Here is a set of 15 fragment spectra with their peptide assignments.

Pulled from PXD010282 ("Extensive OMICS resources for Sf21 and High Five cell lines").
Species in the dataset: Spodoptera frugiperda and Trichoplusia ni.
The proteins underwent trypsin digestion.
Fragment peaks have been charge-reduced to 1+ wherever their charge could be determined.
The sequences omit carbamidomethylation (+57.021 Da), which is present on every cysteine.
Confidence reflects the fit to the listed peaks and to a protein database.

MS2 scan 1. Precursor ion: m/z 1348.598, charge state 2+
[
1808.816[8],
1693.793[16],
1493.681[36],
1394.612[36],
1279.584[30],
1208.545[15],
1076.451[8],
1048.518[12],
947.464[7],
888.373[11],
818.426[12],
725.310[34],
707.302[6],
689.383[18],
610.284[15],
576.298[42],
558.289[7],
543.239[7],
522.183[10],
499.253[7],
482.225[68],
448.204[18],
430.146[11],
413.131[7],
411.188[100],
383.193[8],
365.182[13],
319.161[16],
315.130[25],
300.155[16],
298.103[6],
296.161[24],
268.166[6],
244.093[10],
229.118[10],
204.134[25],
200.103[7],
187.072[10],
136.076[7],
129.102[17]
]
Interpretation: [-17.0265]-QALDAQDYDSIVDACTEEIKEDGK (99%)
Observed mass: 2695.181 Da
Peaks accounted for: y1-H2O 129.10, immonium Y 136.08, int DA 187.07, int AQ 200.10, y2 204.13, int LD 229.12, int QD 244.09, a3 268.17, b3 296.16, int ALD 300.16, int DAQ 315.13, y3 319.16, a4 383.19, b4 411.19, y4 448.20, b5 482.23, int QDYD 522.18, y5-H2O 558.29, y5 576.30, b6 610.28, y6 689.38, b7-H2O 707.30, b7 725.31, y7 818.43, b8 888.37, y8 947.46, y9 1048.52, y10 1208.55, y11 1279.58, y12 1394.61, y13 1493.68, y15 1693.79, y16 1808.82

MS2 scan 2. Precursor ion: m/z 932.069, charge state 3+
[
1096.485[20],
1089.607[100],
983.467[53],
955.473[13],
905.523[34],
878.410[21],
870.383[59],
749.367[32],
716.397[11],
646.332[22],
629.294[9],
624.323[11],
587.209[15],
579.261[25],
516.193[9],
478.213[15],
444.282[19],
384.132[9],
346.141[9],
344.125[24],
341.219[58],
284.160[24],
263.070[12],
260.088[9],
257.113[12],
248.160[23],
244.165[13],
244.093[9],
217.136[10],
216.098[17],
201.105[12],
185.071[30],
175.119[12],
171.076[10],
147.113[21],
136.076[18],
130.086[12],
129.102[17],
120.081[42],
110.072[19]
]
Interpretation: MLLEHMDIPMDQDESMEGLTDDTK (90%)
Observed mass: 2793.185 Da
Peaks accounted for: immonium H 110.07, y1-H2O 129.10, y1-NH3 130.09, y1 147.11, a2 217.14, y2 248.16, int PMD 344.13, int HMD 384.13, y4 478.21, y5 579.26, int PMDQD 587.21, b5 624.32, y7 749.37, b7 870.38, y8 878.41, a8 955.47, b8 983.47, y10 1096.49

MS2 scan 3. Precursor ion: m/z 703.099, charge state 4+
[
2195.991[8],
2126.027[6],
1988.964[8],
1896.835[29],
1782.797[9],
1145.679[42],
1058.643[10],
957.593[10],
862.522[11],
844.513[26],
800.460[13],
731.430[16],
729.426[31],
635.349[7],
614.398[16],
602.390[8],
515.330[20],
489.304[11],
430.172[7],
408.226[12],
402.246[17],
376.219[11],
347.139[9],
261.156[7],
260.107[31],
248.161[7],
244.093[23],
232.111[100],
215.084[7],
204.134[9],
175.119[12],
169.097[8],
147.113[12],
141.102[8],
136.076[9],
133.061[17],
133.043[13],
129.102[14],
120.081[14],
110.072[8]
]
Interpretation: DQVELVHYDDRDPEANLADVLLNR (90%)
Observed mass: 2808.367 Da
Peaks accounted for: immonium H 110.07, immonium Y 136.08, y1 175.12, b2 244.09, y3 402.25, y4 515.33, y5 614.40, y6 729.43, y7 800.46, b15 1782.80, b16 1896.84, y17 1988.96, y18 2126.03, b19 2195.99

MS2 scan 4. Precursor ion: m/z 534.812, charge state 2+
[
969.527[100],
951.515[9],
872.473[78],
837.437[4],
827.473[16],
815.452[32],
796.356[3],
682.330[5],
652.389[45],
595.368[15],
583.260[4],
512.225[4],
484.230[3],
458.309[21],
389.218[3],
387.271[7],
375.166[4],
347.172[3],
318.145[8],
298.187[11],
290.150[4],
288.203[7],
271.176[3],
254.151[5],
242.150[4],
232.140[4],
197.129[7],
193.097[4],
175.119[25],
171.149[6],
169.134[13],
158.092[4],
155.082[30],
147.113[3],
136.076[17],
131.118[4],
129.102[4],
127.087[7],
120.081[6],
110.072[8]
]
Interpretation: IQPGVATLGGR (90%)
Observed mass: 1067.609 Da
Peaks accounted for: y1-NH3 158.09, y1 175.12, y2 232.14, b2 242.15, y9 827.47

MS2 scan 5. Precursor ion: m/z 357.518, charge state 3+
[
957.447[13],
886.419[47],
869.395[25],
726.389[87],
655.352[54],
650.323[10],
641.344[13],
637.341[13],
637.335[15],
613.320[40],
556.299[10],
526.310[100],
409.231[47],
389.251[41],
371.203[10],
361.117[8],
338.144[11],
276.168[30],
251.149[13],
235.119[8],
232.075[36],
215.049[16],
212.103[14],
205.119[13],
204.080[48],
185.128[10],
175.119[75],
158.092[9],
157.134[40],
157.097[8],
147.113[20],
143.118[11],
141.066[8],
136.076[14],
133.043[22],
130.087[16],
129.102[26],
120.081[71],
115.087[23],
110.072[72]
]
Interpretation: LACAEHLTR (99%)
Observed mass: 1069.532 Da
Peaks accounted for: immonium H 110.07, immonium C(cam) 133.04, a2 157.13, y1-NH3 158.09, y1 175.12, b2 185.13, int AC-CO 204.08, int AC 232.08, int HL 251.15, y2 276.17, int AEH 338.14, int CAE 361.12, y3 389.25, y4 526.31, y5-H2O 637.34, y5 655.35, y6 726.39, y7-NH3 869.40, y7 886.42

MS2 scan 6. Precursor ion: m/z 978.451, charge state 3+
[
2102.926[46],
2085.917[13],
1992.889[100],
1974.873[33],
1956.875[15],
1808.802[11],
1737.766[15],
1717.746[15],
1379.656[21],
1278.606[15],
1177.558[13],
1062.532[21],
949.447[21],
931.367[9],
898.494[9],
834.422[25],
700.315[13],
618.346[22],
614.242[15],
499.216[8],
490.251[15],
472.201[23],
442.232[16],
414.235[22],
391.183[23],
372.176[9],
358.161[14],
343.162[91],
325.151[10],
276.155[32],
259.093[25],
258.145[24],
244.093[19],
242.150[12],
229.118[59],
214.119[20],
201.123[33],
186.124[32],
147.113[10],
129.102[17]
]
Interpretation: VENVEEIQPSANEDTTDLDTDKVDEK (99%)
Observed mass: 2932.331 Da
Peaks accounted for: y1-H2O 129.10, y1 147.11, int NV-CO 186.12, a2 201.12, int NV 214.12, b2 229.12, int IQ 242.15, int EN 244.09, y2-H2O 258.15, int EE 259.09, y2 276.16, b3-H2O 325.15, b3 343.16, int VEE 358.16, int EEI 372.18, y3 391.18, a4 414.24, b4 442.23, int ENVE 472.20, y4 490.25, int PSANE 499.22, int PSANED 614.24, y5 618.35, b6 700.32, y7 834.42, y8 949.45, y9 1062.53, y10 1177.56, y11 1278.61, y12 1379.66, y15 1737.77, y16 1808.80, y18-H2O 1974.87, y18 1992.89, y19-H2O 2102.93

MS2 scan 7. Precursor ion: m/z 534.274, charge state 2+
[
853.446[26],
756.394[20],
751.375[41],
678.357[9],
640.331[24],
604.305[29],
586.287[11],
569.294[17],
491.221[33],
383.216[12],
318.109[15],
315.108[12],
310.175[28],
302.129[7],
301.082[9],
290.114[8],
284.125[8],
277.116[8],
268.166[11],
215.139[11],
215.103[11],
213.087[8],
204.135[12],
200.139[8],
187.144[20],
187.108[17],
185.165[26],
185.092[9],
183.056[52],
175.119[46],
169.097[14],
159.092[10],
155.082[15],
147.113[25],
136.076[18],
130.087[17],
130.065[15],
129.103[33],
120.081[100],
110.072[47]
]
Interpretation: VDPGLFEYK (98%)
Observed mass: 1066.533 Da
Peaks accounted for: immonium F 120.08, y1-H2O 129.10, y1-NH3 130.09, immonium Y 136.08, y1 147.11, a2 187.11, b2 215.10, int PGL 268.17, y2 310.18, y4 586.29, y6 756.39, y7 853.45

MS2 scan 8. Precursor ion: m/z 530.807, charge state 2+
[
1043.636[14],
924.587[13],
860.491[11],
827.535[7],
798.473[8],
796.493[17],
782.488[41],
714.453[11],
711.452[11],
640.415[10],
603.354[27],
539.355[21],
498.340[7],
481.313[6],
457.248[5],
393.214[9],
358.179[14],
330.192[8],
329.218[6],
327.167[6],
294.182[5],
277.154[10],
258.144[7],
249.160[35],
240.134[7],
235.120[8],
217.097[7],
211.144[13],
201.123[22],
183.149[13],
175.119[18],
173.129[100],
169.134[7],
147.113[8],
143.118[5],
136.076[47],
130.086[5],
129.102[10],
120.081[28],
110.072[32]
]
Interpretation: SLGSLPIM[+15.9949]VK (99%)
Observed mass: 1059.599 Da
Peaks accounted for: y1-H2O 129.10, y1-NH3 130.09, y1 147.11, a2 173.13, b2 201.12, b3-H2O 240.13, b3 258.14, b4-H2O 327.17, y3-CH4SO 329.22, int PIM[+15.9949] 358.18, y3 393.21, int PIM[+15.9949]V 457.25, y5-CH4SO 539.36, y5 603.35, y8-CH4SO 796.49, y8 860.49

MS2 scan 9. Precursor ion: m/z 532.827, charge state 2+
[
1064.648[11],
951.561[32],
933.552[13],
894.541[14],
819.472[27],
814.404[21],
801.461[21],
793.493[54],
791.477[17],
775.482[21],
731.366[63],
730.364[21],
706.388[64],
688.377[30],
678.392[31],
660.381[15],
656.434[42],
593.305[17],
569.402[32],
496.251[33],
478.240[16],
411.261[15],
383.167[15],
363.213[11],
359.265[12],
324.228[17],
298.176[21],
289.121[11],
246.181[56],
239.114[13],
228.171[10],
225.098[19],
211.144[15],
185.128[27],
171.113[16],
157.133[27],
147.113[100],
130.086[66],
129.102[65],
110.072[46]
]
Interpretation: IGTHSPLIVK (99%)
Observed mass: 1063.639 Da
Peaks accounted for: immonium H 110.07, y1-H2O 129.10, y1-NH3 130.09, y1 147.11, b2 171.11, int PL 211.14, int HS 225.10, y2-H2O 228.17, int TH 239.11, y2 246.18, int SPL 298.18, int PLI 324.23, y3 359.27, int GTHS 383.17, int SPLI 411.26, b5-H2O 478.24, b5 496.25, y5 569.40, b6 593.31, y6 656.43, a7 678.39, b7-H2O 688.38, b7 706.39, y7-H2O 775.48, a8 791.48, y7 793.49, b8-H2O 801.46, b8 819.47, y8 894.54, y9-H2O 933.55, y9 951.56, prec 1064.65

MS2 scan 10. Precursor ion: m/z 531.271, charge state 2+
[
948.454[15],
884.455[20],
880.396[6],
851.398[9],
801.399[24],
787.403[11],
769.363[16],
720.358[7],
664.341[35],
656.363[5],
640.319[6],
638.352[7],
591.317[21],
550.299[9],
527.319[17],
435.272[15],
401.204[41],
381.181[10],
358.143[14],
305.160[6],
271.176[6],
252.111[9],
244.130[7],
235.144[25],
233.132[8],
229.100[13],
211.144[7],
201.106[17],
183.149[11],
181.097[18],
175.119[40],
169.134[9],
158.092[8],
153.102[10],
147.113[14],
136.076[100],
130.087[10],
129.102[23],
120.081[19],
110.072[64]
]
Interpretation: LPMEPLSM[+15.9949]K (90%)
Observed mass: 1060.527 Da
Peaks accounted for: y1-H2O 129.10, y1-NH3 130.09, y1 147.11, a2 183.15, b2 211.14, y3 381.18, y5-CH4SO 527.32, y5 591.32, y6-CH4SO 656.36, y6 720.36, y7-CH4SO 787.40, y7 851.40, y8-CH4SO 884.46, y8 948.45

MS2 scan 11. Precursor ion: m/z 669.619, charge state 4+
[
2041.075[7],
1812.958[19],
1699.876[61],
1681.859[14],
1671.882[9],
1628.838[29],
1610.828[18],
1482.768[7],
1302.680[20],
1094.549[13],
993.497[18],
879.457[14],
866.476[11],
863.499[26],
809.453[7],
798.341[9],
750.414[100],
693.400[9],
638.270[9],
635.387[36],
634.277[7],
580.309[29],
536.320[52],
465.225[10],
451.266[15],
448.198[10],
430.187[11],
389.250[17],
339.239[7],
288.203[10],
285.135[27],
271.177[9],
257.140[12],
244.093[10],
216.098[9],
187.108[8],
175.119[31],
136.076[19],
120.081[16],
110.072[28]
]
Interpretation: KPIINAGDGIGEHPTQALLDVFTIR (99%)
Observed mass: 2674.447 Da
Peaks accounted for: immonium H 110.07, immonium F 120.08, y1 175.12, int AGD 244.09, y2-NH3 271.18, y2 288.20, b3 339.24, y3 389.25, y4 536.32, y5 635.39, y6 750.41, b8 809.45, y7 863.50, b9 866.48, b13 1302.68, b15-H2O 1482.77, b16-H2O 1610.83, b16 1628.84, a17 1671.88, b17-H2O 1681.86, b17 1699.88, b18 1812.96, b20 2041.08

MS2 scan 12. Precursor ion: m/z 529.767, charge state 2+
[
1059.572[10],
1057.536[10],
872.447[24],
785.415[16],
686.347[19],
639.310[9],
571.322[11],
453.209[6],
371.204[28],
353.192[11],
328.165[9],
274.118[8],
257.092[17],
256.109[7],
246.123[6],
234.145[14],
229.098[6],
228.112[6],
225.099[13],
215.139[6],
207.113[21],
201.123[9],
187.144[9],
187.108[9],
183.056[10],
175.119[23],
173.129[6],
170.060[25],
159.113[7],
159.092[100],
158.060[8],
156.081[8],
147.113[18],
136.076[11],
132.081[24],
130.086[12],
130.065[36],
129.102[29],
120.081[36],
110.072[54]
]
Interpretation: WSVDSIHSK (99%)
Observed mass: 1057.519 Da
Peaks accounted for: immonium H 110.07, y1-H2O 129.10, y1-NH3 130.09, y1 147.11, immonium W 159.09, int SV-CO 159.11, int SI-CO 173.13, int SV 187.11, int SI 201.12, int HS 225.10, y2 234.15, a2 246.12, b2-H2O 256.11, b2 274.12, y3-H2O 353.19, y3 371.20, int DSIH 453.21, y5 571.32, y6 686.35, y7 785.42, y8 872.45

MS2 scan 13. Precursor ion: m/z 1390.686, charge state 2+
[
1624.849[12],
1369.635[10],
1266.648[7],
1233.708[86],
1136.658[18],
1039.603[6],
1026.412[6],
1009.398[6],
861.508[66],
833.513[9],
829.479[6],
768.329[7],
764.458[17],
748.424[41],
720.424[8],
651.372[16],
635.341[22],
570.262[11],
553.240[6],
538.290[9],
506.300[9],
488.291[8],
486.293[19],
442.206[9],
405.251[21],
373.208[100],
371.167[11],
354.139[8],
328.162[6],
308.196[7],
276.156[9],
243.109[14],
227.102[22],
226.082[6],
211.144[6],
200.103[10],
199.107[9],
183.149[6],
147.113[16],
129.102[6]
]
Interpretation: AQQNQNTEEIFDEPPPITEIIPEK (99%)
Observed mass: 2779.357 Da
Peaks accounted for: y1-H2O 129.10, y1 147.11, int PI-CO 183.15, int EP-CO 199.11, b2 200.10, int PI 211.14, int EP 227.10, int QN 243.11, y2 276.16, int PPI 308.20, b3 328.16, int QQN 371.17, y3 373.21, int PPPI 405.25, b4 442.21, y4 486.29, int PPPIT 506.30, int PPITE 538.29, b5-NH3 553.24, b5 570.26, int PPPITE 635.34, int PPITEI 651.37, b7-NH3 768.33, b9-NH3 1026.41, y9 1039.60, y10 1136.66, y11 1233.71, y14 1624.85

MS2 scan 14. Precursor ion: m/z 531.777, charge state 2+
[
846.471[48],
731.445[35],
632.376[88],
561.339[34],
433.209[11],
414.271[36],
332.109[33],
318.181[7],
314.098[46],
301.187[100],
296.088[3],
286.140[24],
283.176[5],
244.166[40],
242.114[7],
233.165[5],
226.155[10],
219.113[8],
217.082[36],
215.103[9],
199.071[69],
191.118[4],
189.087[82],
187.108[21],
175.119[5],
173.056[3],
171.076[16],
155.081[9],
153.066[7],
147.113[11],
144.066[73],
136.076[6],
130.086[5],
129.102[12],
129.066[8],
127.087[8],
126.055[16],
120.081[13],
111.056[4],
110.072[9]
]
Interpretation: DTDVAFIGPK (99%)
Observed mass: 1061.539 Da
Peaks accounted for: immonium F 120.08, int GP-CO 127.09, y1-H2O 129.10, y1-NH3 130.09, y1 147.11, int GP 155.08, int DV-CO 187.11, a2 189.09, int AF-CO 191.12, b2-H2O 199.07, int DV 215.10, b2 217.08, int AF 219.11, y2-H2O 226.16, y2 244.17, y3-H2O 283.18, int DVA 286.14, y3 301.19, b3-H2O 314.10, int VAF 318.18, b3 332.11, y4 414.27, int DVAF 433.21, y5 561.34, y6 632.38, y7 731.45, y8 846.47

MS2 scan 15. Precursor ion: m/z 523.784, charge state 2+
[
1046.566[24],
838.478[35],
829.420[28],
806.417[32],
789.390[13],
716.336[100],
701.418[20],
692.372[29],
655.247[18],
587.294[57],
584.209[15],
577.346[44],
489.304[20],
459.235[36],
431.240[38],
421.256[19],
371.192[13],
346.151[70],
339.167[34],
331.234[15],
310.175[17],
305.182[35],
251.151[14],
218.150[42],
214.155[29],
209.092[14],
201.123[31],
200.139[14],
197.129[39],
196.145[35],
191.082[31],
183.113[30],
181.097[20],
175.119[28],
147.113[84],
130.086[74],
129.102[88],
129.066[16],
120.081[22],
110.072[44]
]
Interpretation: [-17.0265]-QPHLQELAK (99%)
Observed mass: 1045.553 Da
Peaks accounted for: immonium H 110.07, y1-H2O 129.10, y1-NH3 130.09, y1 147.11, a2 181.10, b2-H2O 191.08, y2-H2O 200.14, y2-NH3 201.12, b2 209.09, y2 218.15, int HL 251.15, y3 331.23, b3 346.15, int LQE 371.19, a4 431.24, b4 459.24, b5 587.29, y6 701.42, b6 716.34, b7 829.42, y7 838.48, prec 1046.57